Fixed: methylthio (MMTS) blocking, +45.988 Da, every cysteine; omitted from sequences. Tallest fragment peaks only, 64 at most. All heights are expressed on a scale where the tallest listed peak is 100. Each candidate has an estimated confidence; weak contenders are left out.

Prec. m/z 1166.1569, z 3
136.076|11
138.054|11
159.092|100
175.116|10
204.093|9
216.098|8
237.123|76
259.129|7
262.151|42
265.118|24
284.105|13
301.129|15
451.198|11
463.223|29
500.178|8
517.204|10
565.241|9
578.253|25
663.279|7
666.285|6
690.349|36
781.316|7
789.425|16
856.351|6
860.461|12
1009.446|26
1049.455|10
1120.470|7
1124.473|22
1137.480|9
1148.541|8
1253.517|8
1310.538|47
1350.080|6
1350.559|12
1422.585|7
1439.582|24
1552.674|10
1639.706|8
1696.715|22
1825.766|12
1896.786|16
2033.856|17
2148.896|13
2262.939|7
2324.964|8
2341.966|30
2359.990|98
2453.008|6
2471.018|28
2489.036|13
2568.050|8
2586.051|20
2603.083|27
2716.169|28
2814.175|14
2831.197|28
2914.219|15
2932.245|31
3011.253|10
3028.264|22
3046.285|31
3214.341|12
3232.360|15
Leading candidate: TYWNTDLNEPNN[+0.9840]HAEGSLEGEDCAVLNSNSR
Assignment confidence: 55%
Not ruled out: TYWNTDLNEPN[+0.9840]NHAEGSLEGEDCAVLNSNSR [45%]
Same sequence; the site is what is uncertain.
Measured neutral mass: 3495.449 Da
What each peak is, assuming the first: 136.076 = immonium Y; 159.092 = immonium W; 175.116 = y1; 216.098 = int. NT; 237.123 = a2; 262.151 = y2; 265.118 = b2; 301.129 = int. WN; 451.198 = b3; 463.223 = y4; 517.204 = int. WNTD; 565.241 = b4; 666.285 = b5; 690.349 = y6; 781.316 = b6; 789.425 = y7; 860.461 = y8; 1009.446 = y9; 1120.470 = b9-NH3; 1124.473 = y10; 1137.480 = b9; 1253.517 = y11; 1310.538 = y12; 1350.080 = y25-NH3^2+; 1422.585 = y13-NH3; 1439.582 = y13; 1552.674 = y14; 1639.706 = y15; 1696.715 = y16; 1825.766 = y17; 1896.786 = y18; 2033.856 = y19; 2148.896 = y20; 2262.939 = y21; 2341.966 = y22-H2O; 2359.990 = y22; 2471.018 = b22-NH3; 2489.036 = y23; 2586.051 = y24-NH3; 2603.083 = y24; 2716.169 = y25; 2814.175 = y26-NH3; 2831.197 = y26; 2914.219 = y27-H2O; 2932.245 = y27; 3028.264 = y28-H2O; 3046.285 = y28; 3214.341 = y29-H2O; 3232.360 = y29

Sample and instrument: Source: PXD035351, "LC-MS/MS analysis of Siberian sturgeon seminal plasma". The biological material was derived from Acipenser baerii. The sample: material: seminal plasma; treatment: LH-RH injection. The protease used was trypsin. Recorded on Orbitrap Exploris 480.